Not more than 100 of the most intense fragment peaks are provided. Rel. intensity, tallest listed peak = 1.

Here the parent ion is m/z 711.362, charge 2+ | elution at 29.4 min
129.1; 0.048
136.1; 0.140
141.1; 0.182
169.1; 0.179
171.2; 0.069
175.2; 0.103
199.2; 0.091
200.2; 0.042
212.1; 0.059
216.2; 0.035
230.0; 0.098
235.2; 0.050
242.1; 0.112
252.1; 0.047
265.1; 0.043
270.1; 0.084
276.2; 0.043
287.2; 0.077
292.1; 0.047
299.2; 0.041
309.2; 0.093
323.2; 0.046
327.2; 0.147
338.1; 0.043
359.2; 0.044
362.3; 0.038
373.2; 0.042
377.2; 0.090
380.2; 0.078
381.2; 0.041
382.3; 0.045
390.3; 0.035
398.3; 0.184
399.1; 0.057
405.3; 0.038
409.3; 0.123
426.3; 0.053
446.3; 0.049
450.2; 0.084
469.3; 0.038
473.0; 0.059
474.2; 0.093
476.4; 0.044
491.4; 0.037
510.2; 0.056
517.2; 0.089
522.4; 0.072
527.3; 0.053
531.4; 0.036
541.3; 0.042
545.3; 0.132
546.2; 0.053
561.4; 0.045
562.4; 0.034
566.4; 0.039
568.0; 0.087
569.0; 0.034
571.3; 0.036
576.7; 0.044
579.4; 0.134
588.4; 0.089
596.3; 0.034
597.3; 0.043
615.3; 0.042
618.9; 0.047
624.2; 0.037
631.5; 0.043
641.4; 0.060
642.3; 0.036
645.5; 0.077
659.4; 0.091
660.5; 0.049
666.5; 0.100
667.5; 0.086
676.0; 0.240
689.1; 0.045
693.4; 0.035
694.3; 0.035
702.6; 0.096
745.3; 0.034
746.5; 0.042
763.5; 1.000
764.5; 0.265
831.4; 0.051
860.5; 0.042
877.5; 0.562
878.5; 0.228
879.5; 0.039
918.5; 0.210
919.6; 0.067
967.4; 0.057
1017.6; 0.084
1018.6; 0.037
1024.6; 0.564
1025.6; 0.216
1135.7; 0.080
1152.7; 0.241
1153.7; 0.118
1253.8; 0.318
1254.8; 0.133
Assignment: APTQFNPSGIAYR
Match confidence: 99%
Modified residues: none | Molecular formula: C64H96N18O19 | Monoisotopic mass: 1420.7099 Da | Matched intensity: 64% | Cleavages seen: 11 of 12 | Neutral mass: 1420.709 Da | Order taken from the database: A11-Y12
Peak identities: imm Y (136.1), a(2) (141.1), b(2) (169.1), y(1) (175.2), a(3) (242.1), b(3)-H2O (252.1), b(3) (270.1), b(4)-H2O (380.2), b(4) (398.3), b(4) M+1 (399.1), y(3) (409.3), y(4) (522.4), b(5)-H2O (527.3), b(5) (545.3), b(5) M+1 (546.2), y(5)-H2O (561.4), y(10)-H2O^2 (568.0), y(5) (579.4), b(6)-H2O (641.4), b(6) (659.4), b(6) M+1 (660.5), y(6) (666.5), y(12)^2 (676.0), p-H2O^2 (702.6), y(7)-NH3 (746.5), y(7) (763.5), y(7) M+1 (764.5), y(8)-NH3 (860.5), y(8) (877.5), y(8) M+1 (878.5), y(9) (1024.6), y(9) M+1 (1025.6), y(10)-NH3 (1135.7), y(10) (1152.7), y(10) M+1 (1153.7), y(11) (1253.8), y(11) M+1 (1254.8)

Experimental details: Recorded for this sample: organism: Ruminiclostridium cellulolyticum + Desulfovibrio vulgaris + Methanospirillum hungatei + Methanosaeta concilii; strain: H10 + Hildenborough + JF-1 + GP6; material: cells (quad-culture cell pellet); medium: modified VM medium with 10 g/L cellulose. The protease used was trypsin. Tandem mass spectra were obtained on LTQ Orbitrap Elite by means of HCD fragmentation. Fragments were measured at unit resolution, so match them within 0.5 m/z.